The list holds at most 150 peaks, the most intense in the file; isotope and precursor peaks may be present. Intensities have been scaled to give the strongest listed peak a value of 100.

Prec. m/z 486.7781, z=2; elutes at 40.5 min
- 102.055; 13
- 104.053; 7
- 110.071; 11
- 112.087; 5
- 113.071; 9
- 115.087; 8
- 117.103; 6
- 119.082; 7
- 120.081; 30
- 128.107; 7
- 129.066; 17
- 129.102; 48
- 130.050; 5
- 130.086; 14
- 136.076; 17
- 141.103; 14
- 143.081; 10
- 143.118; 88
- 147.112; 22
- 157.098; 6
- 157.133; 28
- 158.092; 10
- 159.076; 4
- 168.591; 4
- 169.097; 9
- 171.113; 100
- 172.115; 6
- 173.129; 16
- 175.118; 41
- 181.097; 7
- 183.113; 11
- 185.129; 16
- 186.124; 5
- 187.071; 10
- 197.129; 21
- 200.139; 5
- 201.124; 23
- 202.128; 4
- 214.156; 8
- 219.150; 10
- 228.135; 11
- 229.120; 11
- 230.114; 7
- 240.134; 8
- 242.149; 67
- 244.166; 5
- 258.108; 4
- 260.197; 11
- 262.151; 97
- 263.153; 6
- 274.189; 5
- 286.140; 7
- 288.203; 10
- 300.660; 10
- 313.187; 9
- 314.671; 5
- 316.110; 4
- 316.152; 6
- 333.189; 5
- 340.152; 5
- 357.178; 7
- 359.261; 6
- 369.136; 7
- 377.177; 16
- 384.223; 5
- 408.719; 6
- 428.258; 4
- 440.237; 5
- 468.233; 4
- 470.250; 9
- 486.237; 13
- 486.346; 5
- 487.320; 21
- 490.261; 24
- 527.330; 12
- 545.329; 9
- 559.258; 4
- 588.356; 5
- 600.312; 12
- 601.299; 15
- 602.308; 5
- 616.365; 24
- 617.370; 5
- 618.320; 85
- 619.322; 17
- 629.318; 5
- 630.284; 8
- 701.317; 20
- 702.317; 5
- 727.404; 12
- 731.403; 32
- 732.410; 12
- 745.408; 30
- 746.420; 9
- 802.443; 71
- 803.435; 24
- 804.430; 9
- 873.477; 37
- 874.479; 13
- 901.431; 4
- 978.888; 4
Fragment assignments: y1 175.118, y2 262.151, y3 377.177, y4 490.261, y5 618.320, y6 731.403, y7 802.443, y8 873.477, b2 171.113, b3 242.149, y1-NH3 158.092, y5-H2O 600.312, y5-NH3 601.299, y5-H2O^2 300.660, a2 143.118, a3 214.156, internal AA-CO 115.087, internal AA 143.081, internal AI-CO 157.133, internal AI 185.129, internal ID-CO 201.124, internal ID 229.120, internal AIQ 313.187, internal IDS 316.152, internal QID 357.178, internal AAIQ 384.223, imm. R-NH3 112.087, b2 13C 172.115, internal ID-CO 13C 202.128, y2 13C 263.153, y5 13C 619.322, y6 13C 732.410, y8 13C 874.479
Interpretation: VAAIQIDSR 99%
Chemical formula: C41H73N13O14 | Theoretical neutral mass: 971.5400 Da | Intensity explained: 56% | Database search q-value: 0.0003 | Species: Cupriavidus metallidurans | Precursor neutral mass: 971.542 Da | Order not fixed by the main ion series: none

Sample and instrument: The sample was sourced from Cupriavidus metallidurans CH34. Recorded for this sample: medium: Tris-buffered mineral salt medium with sodium gluconate. Digestion was done with trypsin. Note that the data were acquired on Orbitrap Exploris 480 with HCD fragmentation.